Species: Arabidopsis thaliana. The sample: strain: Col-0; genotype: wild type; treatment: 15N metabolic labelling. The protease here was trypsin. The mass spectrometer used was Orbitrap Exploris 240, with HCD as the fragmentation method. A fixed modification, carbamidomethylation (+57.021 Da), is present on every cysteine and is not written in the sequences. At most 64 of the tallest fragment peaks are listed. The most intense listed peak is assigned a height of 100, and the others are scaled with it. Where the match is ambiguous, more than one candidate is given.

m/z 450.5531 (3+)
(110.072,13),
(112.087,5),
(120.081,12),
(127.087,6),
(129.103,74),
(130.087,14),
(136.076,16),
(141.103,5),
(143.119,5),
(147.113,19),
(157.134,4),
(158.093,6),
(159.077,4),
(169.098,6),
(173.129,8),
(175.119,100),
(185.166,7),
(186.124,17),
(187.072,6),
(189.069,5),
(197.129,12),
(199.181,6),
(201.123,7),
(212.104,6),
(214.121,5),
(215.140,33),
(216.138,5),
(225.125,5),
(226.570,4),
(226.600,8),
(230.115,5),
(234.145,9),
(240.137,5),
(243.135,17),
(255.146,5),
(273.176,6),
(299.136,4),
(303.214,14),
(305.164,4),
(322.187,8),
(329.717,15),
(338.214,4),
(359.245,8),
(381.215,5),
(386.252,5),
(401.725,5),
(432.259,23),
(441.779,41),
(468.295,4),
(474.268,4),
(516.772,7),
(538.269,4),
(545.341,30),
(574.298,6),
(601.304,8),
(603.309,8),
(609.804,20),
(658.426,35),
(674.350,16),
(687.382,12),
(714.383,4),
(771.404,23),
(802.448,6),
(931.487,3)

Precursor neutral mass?
A neutral mass of 1348.637 Da follows from (m/z − 1.00728) × 3.

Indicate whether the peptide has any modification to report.
No, none.

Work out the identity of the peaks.
175.119: y1, 609.804: y11^2+, 674.350: y6, 359.245: y3, 603.309: y5, 516.772: y9^2+, 802.448: y7, 158.093: y1-17, 189.069: b2, 112.087: immonium R-17, 401.725: y7^2+, 474.268: y4, 931.487: y8

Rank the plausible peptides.
MGETEKAEDALR
Certainty: 99%
Next best: -
Probably co-isolated: KGLGYFSK, 2+, precursor 450.25. Ions: 147.113: y1, 186.124: b2, 234.145: y2, 381.215: y3, 601.304: y5, 714.383: y6, 771.404: y7